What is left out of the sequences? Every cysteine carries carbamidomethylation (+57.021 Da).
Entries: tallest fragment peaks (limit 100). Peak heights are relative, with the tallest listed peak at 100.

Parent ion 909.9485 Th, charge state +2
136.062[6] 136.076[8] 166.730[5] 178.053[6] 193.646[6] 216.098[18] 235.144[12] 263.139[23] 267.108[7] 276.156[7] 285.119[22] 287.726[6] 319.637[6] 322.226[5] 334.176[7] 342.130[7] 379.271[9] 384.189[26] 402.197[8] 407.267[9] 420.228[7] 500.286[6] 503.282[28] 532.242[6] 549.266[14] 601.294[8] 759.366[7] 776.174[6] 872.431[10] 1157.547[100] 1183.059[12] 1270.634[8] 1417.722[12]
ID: NTSVFIPSDVASYQYK [probable]
Modified residues: none
Chemical formula: C83H123N19O27
Intensity explained: 54%
Cleavages seen: 6 of 15
Protein's organism: Staphylococcus aureus
Observed mass: 1817.882 Da
Residues whose order the peaks leave open: N1-T2, S3-V4, P7-V10, A11-S12, Y13-K16
Fragment annotation:
136.076: imm(Y)
216.098: b2
285.119: b3-H2O
334.176: int(SVF)
384.189: b4-H2O
402.197: b4
532.242: b5-NH3
549.266: b5
601.294: y4
759.366: y6
1157.547: y10
1270.634: y11

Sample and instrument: The analysed material came from Staphylococcus aureus. Recorded for this sample: material: cytoplasmic proteins; method: label-free nanoLC-MS/MS. The peptides come from proteins digested with trypsin.